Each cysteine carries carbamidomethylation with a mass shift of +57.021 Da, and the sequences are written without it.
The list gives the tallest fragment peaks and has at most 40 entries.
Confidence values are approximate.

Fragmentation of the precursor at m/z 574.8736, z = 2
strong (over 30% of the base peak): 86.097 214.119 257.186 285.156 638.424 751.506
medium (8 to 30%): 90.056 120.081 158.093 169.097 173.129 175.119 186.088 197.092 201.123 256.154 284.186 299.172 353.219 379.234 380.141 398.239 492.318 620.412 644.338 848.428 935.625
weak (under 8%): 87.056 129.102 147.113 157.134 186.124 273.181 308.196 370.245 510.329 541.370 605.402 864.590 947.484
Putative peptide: VNAIIPPLALK [0.99]
Modifications: none
Elemental formula: C55H97N13O13
Monoisotopic mass: 1147.7329 Da
Share of listed intensity explained: 60%
Bond coverage: 6 of 10
Protein match: Type II/IV secretion system protein (MXAN_3107, Q1D7R3)
Protein positions: 321-331
Taxon: Myxococcus xanthus
Neutral mass: 1147.733 Da
Matched peaks:
| m/z | ion |
|---|---|
| 86.097 | immonium L/I |
| 87.056 | immonium N |
| 129.102 | y1-H2O+ |
| 147.113 | y1+ |
| 158.093 | internal NA-CO |
| 186.088 | internal NA |
| 186.124 | a2+ |
| 197.092 | b2-NH3+ |
| 214.119 | b2+ |
| 285.156 | b3+ |
| 299.172 | internal NAI |
| 308.196 | internal IPP |
| 370.245 | a4+ |
| 379.234 | internal PPLA |
| 398.239 | b4+ |
| 492.318 | internal PPLAL |
| 541.370 | y5+ |
| 638.424 | y6+ |
| 751.506 | y7+ |
| 864.590 | y8+ |
| 935.625 | y9+ |

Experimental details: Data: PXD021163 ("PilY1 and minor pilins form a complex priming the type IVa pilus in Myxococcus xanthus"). The biological source of the sample is Myxococcus xanthus DK 1622. Experimental condition: strain: DK1622 derivative. Cleaved with trypsin. Mass spectrometer: Q Exactive.